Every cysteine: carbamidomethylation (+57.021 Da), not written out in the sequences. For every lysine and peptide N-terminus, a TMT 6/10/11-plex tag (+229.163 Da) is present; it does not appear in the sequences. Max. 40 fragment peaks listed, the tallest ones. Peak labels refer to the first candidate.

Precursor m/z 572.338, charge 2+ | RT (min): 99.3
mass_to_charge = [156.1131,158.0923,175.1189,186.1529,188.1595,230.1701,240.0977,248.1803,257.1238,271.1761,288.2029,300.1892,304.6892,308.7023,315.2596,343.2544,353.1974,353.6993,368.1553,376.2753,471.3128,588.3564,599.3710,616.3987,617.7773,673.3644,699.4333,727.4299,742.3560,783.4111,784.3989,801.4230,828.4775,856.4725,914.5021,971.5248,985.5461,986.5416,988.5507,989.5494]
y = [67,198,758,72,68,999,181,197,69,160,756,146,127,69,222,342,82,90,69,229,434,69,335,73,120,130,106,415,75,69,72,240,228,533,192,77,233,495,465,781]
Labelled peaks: 175.1189: y1, 288.2029: y2, 673.3644: y5, 801.4230: y6, 343.2544: b1, 471.3128: b2, 599.3710: b3, 727.4299: b4, 856.4725: b5, 158.0923: y1-NH3, 271.1761: y2-NH3, 783.4111: y6-H2O, 784.3989: y6-NH3, 315.2596: a1, 699.4333: a4, 828.4775: a5, 257.1238: internal-QQ, 230.1701: cleaved tag
Top candidate: LQQQELR - very strong
Formula: C46[13C]4H87N14[15N]O15 | Intensity explained: 60% | Bond coverage: 6 of 6 | Measured neutral mass: 1142.661 Da

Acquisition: The sample is from Homo sapiens. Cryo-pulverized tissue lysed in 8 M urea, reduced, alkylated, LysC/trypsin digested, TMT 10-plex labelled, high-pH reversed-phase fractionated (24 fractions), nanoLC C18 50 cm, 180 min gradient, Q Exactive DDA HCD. Sample details: material: lung tissue; clinical group: never-smoker lung adenocarcinoma without EGFR or ALK alteration; extract: tryptic peptides, high-pH reversed-phase fraction, global proteome; fraction: 11. The protease here was trypsin. The instrument was Q Exactive, and the fragmentation method was HCD.